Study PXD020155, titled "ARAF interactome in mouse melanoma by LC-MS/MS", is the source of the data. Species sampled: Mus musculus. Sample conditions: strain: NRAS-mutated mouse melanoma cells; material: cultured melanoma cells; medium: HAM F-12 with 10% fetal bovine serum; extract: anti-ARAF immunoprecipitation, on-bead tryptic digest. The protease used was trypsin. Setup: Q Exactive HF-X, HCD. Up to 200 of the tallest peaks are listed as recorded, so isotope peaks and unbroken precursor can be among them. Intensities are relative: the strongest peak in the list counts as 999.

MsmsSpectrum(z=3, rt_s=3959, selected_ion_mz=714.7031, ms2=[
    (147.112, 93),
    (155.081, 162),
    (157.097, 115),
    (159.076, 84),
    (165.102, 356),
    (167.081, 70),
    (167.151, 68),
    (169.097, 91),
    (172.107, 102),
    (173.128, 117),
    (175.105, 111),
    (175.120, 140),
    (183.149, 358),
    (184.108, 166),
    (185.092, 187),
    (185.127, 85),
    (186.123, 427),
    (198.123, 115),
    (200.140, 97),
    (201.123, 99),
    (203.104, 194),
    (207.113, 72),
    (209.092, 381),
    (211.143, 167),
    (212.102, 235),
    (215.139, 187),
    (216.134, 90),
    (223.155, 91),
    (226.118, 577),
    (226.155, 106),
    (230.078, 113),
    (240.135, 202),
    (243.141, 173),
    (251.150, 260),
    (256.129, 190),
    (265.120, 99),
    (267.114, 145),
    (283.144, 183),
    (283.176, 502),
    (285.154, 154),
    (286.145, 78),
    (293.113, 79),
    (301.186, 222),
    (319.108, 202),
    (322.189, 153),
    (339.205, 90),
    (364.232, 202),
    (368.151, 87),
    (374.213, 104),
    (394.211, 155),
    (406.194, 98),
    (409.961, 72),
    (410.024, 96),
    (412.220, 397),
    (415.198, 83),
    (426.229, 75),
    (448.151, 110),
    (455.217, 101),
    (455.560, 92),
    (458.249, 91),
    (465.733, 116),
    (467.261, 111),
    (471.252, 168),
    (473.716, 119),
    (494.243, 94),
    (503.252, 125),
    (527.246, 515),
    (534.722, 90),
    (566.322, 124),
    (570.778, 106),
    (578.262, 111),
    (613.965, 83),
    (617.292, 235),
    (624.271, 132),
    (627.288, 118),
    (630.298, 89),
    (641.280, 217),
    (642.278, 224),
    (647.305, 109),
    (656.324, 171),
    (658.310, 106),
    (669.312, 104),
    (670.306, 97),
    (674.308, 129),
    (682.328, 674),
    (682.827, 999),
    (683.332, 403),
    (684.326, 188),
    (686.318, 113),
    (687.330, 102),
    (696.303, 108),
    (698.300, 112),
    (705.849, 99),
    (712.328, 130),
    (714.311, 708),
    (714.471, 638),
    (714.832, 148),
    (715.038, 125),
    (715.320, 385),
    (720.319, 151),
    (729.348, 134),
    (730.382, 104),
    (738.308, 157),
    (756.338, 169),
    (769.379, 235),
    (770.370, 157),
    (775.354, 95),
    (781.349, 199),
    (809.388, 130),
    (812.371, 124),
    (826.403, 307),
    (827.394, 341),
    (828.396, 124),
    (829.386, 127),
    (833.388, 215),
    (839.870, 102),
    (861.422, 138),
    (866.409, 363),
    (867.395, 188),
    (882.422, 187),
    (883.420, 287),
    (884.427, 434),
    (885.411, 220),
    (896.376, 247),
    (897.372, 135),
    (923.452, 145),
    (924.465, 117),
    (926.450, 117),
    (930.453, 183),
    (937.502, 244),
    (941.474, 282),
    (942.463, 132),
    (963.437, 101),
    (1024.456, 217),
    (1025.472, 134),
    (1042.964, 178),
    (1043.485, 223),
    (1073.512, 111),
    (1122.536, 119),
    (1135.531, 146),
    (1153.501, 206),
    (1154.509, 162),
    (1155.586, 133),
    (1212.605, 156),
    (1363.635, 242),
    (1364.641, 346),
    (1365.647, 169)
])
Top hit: LEDGRGPLVFAGPIFM(ox)NHR
Est. probability: 60%
Not ruled out: other (confidence 40%)
Peak identities: 941.474 y17-H2O^2+ | 937.502 b9 | 215.139 a2 | 930.453 y7 | 656.324 y5-CH4SO | 720.319 y5 | 175.120 y1 | 465.733 y7^2+ | 494.243 y8^2+ | 286.145 b5^2+